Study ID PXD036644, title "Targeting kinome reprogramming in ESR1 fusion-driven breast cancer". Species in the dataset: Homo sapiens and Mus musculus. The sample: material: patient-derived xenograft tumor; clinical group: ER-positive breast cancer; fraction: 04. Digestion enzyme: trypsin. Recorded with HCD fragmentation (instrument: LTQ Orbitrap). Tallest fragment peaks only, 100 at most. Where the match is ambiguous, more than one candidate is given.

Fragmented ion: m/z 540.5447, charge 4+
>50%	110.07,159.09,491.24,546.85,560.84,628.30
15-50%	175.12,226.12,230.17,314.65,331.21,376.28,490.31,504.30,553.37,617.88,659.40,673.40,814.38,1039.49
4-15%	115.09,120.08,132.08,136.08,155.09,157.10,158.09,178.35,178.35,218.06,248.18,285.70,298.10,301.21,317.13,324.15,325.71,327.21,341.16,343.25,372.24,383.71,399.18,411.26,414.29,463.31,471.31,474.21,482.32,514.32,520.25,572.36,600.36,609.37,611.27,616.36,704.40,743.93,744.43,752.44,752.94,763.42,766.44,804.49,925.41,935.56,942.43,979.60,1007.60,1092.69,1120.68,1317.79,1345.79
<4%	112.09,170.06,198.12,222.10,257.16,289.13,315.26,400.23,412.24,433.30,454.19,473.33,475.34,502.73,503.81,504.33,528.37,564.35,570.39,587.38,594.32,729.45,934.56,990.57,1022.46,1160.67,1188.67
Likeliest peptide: [+229.1629]-ALRPPGWLPQWHC[+57.0215]GVR (almost certain, 99%)
Modified residues: a TMT 6/10/11-plex tag on the N-terminus and carbamidomethylation on C13 | Molecular formula: C97[13C]4H152N29[15N]O21S | Bond coverage: 12 of 15 | Observed mass: 2158.150 Da | Residues whose order the peaks leave open: P4-G6, G14-V15
Fragment assignments: 175.12: y1, 331.21: y3, 491.24: y4, 628.30: y5, 314.65: y5(2+), 814.38: y6, 942.43: y7, 1039.49: y8, 520.25: y8(2+), 301.21: b1, 414.29: b2, 570.39: b3, 285.70: b3(2+), 411.26: b6(2+), 1007.60: b7, 504.30: b7(2+), 1120.68: b8, 560.84: b8(2+), 609.37: b9(2+), 1345.79: b10, 673.40: b10(2+), 766.44: b11(2+), 158.09: y1-NH3, 257.16: y2-NH3, 474.21: y4-NH3, 611.27: y5-NH3, 399.18: y6-NH3(2+), 925.41: y7-NH3, 1022.46: y8-NH3, 553.37: b3-NH3, 325.71: b4-NH3(2+), 804.49: b6-NH3, 990.57: b7-NH3, 979.60: a7, 1092.69: a8, 1317.79: a10, 157.10: internal-GV, 198.12: internal-PQ-CO, 218.06: internal-C[+57.0215]G, 226.12: internal-PQ, 298.10: internal-HC[+57.0215], 317.13: internal-C[+57.0215]GV, 324.15: internal-WH, 341.16: internal-PGW, 454.19: internal-HC[+57.0215]GV, 110.07: imm(H), 112.09: imm(R-NH3), 159.09: imm(W), 230.17: whole tag